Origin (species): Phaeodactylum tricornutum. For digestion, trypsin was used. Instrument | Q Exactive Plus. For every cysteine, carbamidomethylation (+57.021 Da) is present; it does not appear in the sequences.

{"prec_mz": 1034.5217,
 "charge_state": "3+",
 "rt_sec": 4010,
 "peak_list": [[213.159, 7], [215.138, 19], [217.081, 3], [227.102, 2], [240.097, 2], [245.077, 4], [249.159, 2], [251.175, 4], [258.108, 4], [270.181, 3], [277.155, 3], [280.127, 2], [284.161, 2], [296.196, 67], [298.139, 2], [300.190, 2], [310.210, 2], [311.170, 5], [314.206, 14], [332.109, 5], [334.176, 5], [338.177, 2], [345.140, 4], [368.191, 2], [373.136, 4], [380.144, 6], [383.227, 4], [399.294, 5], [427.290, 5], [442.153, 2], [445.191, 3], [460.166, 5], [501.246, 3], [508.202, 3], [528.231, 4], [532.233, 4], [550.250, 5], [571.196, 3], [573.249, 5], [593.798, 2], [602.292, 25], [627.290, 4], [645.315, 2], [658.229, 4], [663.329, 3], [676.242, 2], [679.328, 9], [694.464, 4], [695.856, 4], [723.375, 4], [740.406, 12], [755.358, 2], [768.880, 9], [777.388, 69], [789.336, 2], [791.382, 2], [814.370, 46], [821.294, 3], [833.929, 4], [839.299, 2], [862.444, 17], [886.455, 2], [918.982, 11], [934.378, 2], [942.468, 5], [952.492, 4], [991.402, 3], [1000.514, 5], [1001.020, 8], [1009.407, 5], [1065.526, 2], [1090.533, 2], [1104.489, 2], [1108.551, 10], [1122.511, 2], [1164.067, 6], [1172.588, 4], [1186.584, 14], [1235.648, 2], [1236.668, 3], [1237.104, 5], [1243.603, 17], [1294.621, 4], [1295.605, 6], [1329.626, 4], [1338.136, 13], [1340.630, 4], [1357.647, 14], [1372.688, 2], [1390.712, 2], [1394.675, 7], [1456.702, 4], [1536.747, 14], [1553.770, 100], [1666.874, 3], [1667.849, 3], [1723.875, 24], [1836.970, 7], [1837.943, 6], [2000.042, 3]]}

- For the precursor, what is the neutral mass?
  Computed: 3100.543 Da. Method: (m/z − 1.00728) × 3.

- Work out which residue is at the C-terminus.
  Residue: tyrosine (Y).

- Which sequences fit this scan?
  LTVLSDEQSEYIGIPVNGPFKPDTYRY, secure

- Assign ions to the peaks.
    213.159 int. VL
  215.138 b2
  217.081 int. SE
  240.097 int. EQ-H2O
  245.077 int. DE
  249.159 int. YI-CO
  258.108 int. EQ
  277.155 int. YI
  296.196 b3-H2O
  300.190 int. VLS
  310.210 int. IPV
  311.170 int. PVN
  314.206 b3
  332.109 int. SDE
  334.176 int. YIG
  338.177 y2
  345.140 int. EQS
  368.191 int. PVNG
  373.136 int. DEQ
  380.144 int. SEY
  399.294 a4
  427.290 b4
  445.191 int. LSDE
  460.166 int. SDEQ
  501.246 y3
  508.202 int. QSEY
  593.798 y9^2+
  602.292 y4
  679.328 y11^2+
  768.880 y13-NH3^2+
  777.388 y13^2+
  814.370 y6
  833.929 y14^2+
  862.444 y15^2+
  886.455 b8
  918.982 y16^2+
  942.468 y7
  1000.514 y17^2+
  1001.020 y17^2+ M+1
  1108.551 y19^2+
  1164.067 y20-NH3^2+
  1172.588 y20^2+
  1186.584 y9
  1237.104 y21^2+
  1243.603 y10
  1294.621 y22^2+
  1329.626 y23-NH3^2+
  1338.136 y23^2+
  1340.630 y11-NH3
  1357.647 y11
  1394.675 y24^2+
  1456.702 y12
  1536.747 y13-NH3
  1553.770 y13
  1666.874 y14
  1723.875 y15
  1836.970 y16
  2000.042 y17

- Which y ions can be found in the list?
  y2, y3, y4, y6, y7, y9, y10, y11, y12, y13, y14, y15, y16, y17, y19, y20, y21, y22, y23 and y24.